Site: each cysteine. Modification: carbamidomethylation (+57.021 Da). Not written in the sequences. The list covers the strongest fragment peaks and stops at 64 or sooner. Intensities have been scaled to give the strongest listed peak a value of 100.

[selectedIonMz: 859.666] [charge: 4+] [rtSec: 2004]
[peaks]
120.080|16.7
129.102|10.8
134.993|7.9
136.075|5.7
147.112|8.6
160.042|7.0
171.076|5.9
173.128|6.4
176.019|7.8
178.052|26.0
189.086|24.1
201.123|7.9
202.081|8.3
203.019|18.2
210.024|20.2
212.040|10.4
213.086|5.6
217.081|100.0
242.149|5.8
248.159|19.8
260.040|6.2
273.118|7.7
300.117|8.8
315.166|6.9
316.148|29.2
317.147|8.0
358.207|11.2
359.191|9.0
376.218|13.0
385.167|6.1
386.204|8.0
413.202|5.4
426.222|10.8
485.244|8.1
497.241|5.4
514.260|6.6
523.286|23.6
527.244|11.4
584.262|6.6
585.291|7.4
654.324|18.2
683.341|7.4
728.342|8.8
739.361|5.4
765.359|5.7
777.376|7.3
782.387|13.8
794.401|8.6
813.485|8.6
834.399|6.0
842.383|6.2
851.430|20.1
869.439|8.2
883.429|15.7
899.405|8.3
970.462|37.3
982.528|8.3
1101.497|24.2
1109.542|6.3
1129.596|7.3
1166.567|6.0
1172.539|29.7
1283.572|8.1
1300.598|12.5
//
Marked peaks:
* 147.11 = y1 +K
* 248.16 = y2 +T
* 376.22 = y3 +Q
* 523.29 = y4 +F
* 654.32 = y5 +M
* 782.39 = y6 +Q
* 883.43 = y7 +T
* 970.46 = y8 +S
* 1101.50 = y9 +M
* 1172.54 = y10 +A
* 1300.60 = y11 +Q
* 217.08 = b2 +SE
* 316.15 = b3 +V
* 413.20 = b4 +P
* 728.34 = b7 +DSL
* 842.38 = b8 +N
* 899.41 = b9 +G
* 1109.54 = b11 +PL
* 1166.57 = b12 +G
* 129.10 = y1-18
* 358.21 = y3-18
* 359.19 = y3-17
* 765.36 = y6-17
* 1283.57 = y11-17
* 834.40 = y15-18^2
* 189.09 = a2
* 173.13 = int SL-28
* 201.12 = int SL
* 202.08 = int SN
* 213.09 = int PD
* 242.15 = int LQ
* 273.12 = int ASN
* 300.12 = int PDS
* 315.17 = int SLN
* 386.20 = int IASN
* 527.24 = int PDSLN
* 584.26 = int PDSLNG
* 120.08 = Imm-F
Proposed peptides:
#1 SEVPDSLNGPLGPSEASIASNLQAMSTQMFQTK (prob. 0.99)
Modified residues: none; Chemical formula: C145H235N39O53S2; Calculated mass: 3434.6334 Da; Backbone bonds with an ion: 19 of 32; Source protein: Nonsense-mediated mRNA decay factor SMG5 (Smg5, Q6ZPY2); Location: 547-579; Species: Mus musculus; Precursor neutral mass: 3434.635 Da; Order not fixed by the main ion series: S1-E2, D5-L7, P10-L11, P13-L22

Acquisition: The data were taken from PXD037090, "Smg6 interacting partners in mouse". The sample derives from Mus musculus. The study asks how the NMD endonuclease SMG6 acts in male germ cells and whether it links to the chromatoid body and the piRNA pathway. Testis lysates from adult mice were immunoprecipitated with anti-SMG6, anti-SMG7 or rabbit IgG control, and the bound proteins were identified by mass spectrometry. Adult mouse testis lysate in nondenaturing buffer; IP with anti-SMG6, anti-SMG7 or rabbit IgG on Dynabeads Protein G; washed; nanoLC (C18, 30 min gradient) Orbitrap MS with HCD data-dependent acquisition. Sample details: material: testis lysate; treatment: immunoprecipitation with anti-SMG7. The digest was prepared with trypsin. MS/MS on LTQ Orbitrap Elite, fragmentation by HCD.